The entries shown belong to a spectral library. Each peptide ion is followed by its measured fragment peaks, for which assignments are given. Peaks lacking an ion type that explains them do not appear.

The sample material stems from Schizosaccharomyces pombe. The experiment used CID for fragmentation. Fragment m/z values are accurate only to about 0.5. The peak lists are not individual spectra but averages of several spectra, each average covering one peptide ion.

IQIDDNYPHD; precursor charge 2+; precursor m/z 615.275
225.10=5 b2-NH3
242.20=20 b2
271.20=3 y2
355.30=4 b3
368.20=11 y3
606.30=17 precursor-H2O++
645.20=9 y5
646.30=5 y5 iso1
682.40=4 b6-NH3
699.40=3 b6
760.30=6 y6
845.50=8 b7-NH3
846.50=3 b7-NH3 iso1
862.40=5 b7
863.40=4 b7 iso1
875.30=40 y7
876.30=10 y7 iso1
988.40=100 y8
989.50=41 y8 iso1
Conf.: high